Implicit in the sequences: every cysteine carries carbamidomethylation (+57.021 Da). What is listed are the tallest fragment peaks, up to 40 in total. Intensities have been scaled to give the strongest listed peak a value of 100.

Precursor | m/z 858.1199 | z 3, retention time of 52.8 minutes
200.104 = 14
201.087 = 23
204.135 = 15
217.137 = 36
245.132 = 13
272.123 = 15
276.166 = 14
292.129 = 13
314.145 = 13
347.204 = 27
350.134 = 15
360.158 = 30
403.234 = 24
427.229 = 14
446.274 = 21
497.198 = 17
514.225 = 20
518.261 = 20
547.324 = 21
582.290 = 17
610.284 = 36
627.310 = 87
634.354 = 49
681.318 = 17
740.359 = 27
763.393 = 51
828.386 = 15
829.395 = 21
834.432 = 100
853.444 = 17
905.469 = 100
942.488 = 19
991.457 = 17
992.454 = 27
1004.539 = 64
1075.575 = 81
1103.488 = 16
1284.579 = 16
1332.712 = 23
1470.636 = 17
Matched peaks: {"276.17": "y(2) +TR", "347.20": "y(3) +A", "446.27": "y(4) +V", "547.32": "y(5) +T", "634.35": "y(6) +S", "763.39": "y(7) +E", "834.43": "y(8) +A", "905.47": "y(9) +A", "1004.54": "y(10) +V", "1075.58": "y(11) +A", "1332.71": "y(14) +GSI", "201.09": "b(2) +AE", "272.12": "b(3) +A", "514.23": "b(5) +QN", "627.31": "b(6) +I", "497.20": "b(5)-NH3", "610.28": "b(6)-NH3", "200.10": "int(AQ)", "314.15": "int(AQN)", "427.23": "int(AQNI)"}
Rank 1: AEAQNIPVGSTTAGSIAVAAESTVATR
How sure: probable, 90%
Modifications: none
Elemental formula: C107H182N32O41
Share of listed intensity explained: 67%
Bonds covered: 15 of 26
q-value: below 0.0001
Species: Streptomyces peucetius
Residues the ladder does not order: A1-E2, Q4-N5, P7-A13, G14-I16, T26-R27
Further peaks fit a co-eluting peptide: LMDAYQYFYDAQGK [z=2] - y(2) 204.14, b(2) 245.13, b(3) 360.16, y(5) 518.26, y(6) 681.32, y(7) 828.39, y(8) 991.46

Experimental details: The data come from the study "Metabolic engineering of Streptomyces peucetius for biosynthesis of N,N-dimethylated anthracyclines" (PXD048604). Organism of origin: Streptomyces peucetius subsp. caesius. For digestion, trypsin was used. Instrument used: Q Exactive HF. Fragmentation used: HCD.